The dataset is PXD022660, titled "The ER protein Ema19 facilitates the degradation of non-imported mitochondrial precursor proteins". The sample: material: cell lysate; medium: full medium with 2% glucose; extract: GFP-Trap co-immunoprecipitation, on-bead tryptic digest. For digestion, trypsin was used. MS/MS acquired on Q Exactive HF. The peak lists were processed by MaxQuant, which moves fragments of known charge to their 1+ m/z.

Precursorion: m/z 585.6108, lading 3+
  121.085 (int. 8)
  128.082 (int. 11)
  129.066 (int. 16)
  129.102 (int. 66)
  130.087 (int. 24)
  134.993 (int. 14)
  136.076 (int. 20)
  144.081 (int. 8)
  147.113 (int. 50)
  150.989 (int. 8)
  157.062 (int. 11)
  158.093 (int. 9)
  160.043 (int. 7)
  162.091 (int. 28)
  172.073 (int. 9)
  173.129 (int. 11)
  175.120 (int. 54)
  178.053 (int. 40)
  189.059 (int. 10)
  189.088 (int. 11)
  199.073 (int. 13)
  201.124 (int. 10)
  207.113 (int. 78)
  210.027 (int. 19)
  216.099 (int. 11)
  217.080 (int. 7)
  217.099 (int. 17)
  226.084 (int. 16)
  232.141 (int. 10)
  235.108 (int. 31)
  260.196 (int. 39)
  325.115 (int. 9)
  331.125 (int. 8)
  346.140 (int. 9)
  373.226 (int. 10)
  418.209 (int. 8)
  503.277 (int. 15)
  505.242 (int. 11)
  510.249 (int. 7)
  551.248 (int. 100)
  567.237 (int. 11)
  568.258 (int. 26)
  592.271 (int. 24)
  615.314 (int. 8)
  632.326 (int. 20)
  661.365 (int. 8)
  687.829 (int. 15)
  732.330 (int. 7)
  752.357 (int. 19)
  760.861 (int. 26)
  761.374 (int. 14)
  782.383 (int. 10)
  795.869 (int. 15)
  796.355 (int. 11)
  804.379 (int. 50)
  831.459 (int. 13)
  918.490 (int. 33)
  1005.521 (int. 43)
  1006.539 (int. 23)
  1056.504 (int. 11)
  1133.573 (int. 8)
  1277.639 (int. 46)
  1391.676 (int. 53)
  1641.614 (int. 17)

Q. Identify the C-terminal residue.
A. It is lysine (K).

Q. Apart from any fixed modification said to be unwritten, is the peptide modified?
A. Modifications to report: none.

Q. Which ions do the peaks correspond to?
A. 147.11: y1, 260.20: y2, 503.28: y4, 632.33: y5, 831.46: y7, 918.49: y8, 1005.52: y9, 1133.57: y10, 1277.64: y12, 1391.68: y13, 760.86: y14²⁺, 804.38: y15²⁺, 235.11: b2, 129.10: y1-H2O, 130.09: y1-NH3, 687.83: y13-NH3²⁺, 752.36: y14-NH3²⁺, 217.10: b2-H2O, 346.14: b3-H2O, 796.36: b15-NH3²⁺, 207.11: a2, 172.07: int NG, 189.09: int SE-CO, 199.07: int SE-H2O, 216.10: int SQ, 217.08: int SE, 331.13: int SEN

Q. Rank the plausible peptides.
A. {"FSENGSQSSAKENELK": "99%"}

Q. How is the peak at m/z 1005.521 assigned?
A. The ion y9 gives the peak at m/z 1005.521; it corresponds to the last 9 residues (SSAKENELK), charge 1+.

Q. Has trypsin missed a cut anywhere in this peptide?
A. 1 missed: after K11.

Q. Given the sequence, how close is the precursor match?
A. Theoretical m/z = 585.6112, thus error = -0.7 ppm.

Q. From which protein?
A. Spindle pole body component 110 (SPC110, P32380, Saccharomyces cerevisiae), residues 341 to 356.